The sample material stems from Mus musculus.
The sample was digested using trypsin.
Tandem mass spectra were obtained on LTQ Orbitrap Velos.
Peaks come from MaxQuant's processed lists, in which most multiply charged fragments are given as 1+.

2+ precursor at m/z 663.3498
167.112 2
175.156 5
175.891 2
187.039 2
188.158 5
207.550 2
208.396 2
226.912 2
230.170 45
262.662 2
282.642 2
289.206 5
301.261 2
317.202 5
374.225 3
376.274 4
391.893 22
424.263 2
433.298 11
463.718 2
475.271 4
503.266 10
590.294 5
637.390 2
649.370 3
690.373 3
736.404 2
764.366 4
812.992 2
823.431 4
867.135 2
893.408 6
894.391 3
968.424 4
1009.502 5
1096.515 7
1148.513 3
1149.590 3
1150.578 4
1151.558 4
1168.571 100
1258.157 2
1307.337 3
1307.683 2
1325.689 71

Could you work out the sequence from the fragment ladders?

The precursor has m/z 663.3498 and charge 2+, which gives a neutral mass of 1324.685 Da.

y ions read from the C-terminal end; the starting point is water plus a proton (19.018):
y1 376.274: +357.256 = K(+229.16)
y2 433.298: +57.024 = G
y4 649.370: +216.072 = a gap that may be D + T, or E + S (this step gives no order)
y5 736.404: +87.034 = S
y6 823.431: +87.027 = S
y? 1009.502: +186.071 = a gap that may be W, or A + D, or E + G (this step gives no order)
Between the last y ion and the whole peptide (MH+): 316.19 = S with the terminal +229.16

Take a proton (1.007) as the start and read the b series from the N-terminus:
b1 317.202: +316.195 = S with the terminal +229.16
b2 374.225: +57.023 = G
b3 503.266: +129.041 = E
b4 590.294: +87.028 = S
b6 764.366: +174.072 = tentatively S + S
b7 893.408: +129.042 = E
MH+ less water exceeds the last b ion by 414.27, corresponding to a gap that may be G + K(+229.16) (this step gives no order)

Between the cleavages of b 764.366 and y 649.370, by the precursor mass: 87.04 = S

Result: (+229.16)-SGESSSEGK(+229.16), 1324.688 Da (calculated).

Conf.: 0.99
Assigned peaks: 230.170 -> tag ion; 289.206 -> a1; 317.202 -> b1; 374.225 -> b2; 376.274 -> y1; 433.298 -> y2; 475.271 -> a3; 503.266 -> b3; 590.294 -> b4; 649.370 -> y4; 736.404 -> y5; 764.366 -> b6; 823.431 -> y6; 893.408 -> b7; 1009.502 -> y8; 1325.689 -> precursor